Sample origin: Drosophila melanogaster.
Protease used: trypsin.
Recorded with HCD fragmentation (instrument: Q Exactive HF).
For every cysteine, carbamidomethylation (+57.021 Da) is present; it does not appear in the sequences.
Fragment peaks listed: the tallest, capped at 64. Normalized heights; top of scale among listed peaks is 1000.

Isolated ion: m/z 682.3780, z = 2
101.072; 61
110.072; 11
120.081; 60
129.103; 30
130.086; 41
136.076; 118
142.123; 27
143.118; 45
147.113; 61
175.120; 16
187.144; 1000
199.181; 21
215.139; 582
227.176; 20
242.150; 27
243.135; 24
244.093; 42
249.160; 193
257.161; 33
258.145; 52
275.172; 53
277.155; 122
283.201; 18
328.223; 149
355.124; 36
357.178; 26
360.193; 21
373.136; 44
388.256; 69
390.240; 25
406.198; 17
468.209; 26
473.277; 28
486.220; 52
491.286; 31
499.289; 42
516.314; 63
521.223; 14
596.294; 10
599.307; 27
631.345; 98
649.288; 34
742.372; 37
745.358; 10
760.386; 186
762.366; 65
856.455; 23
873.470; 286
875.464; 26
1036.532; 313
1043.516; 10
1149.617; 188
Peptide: TIIYIEDQLQK, 0.99
Modified residues: none | Precursor mass error: +1.4 ppm | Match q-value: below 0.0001 | Precursor neutral mass: 1362.741 Da | Residues the ladder does not order: T1-I2
Matched peaks: Imm-Q 101.072, y1-H2O 129.103, y1-NH3 130.086, Imm-Y 136.076, y1 147.113, a2 187.144, int II-CO 199.181, b2 215.139, int II 227.176, int QL 242.150, int IE 243.135, int DQ 244.093, int IY-CO 249.160, y2-H2O 257.161, y2-NH3 258.145, y2 275.172, int IY 277.155, b3 328.223, int EDQ-H2O 355.124, int DQL 357.178, int EDQ 373.136, y3 388.256, int IIY 390.240, int YIE 406.198, b4-H2O 473.277, int IEDQ 486.220, b4 491.286, y4-NH3 499.289, y4 516.314, int YIED 521.223, y5 631.345, y6-H2O 742.372, y6 760.386, y7 873.470, y8 1036.532, y9 1149.617